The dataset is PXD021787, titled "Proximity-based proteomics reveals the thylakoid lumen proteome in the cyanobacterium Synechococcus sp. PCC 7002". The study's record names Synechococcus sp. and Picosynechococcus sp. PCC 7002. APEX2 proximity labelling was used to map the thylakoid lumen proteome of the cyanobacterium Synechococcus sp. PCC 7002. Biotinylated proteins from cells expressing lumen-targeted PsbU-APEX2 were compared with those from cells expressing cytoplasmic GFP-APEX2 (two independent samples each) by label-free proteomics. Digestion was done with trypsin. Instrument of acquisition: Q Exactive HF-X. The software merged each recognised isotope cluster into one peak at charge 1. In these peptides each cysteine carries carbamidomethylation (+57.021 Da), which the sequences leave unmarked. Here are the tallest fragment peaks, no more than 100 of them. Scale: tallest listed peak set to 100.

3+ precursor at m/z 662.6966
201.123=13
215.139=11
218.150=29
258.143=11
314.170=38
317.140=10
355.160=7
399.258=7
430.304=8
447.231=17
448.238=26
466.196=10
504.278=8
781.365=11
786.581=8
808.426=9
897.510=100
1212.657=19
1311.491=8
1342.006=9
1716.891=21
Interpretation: IGVTSGASTPDKVVEDVIAK, probability 60%
Precursor neutral mass: 1985.068 Da
Assignments: 218.150 (y2) | 430.304 (y4) | 808.426 (y16^2) | 1716.891 (y17) | 201.123 (y2-NH3) | 258.143 (internal GVT)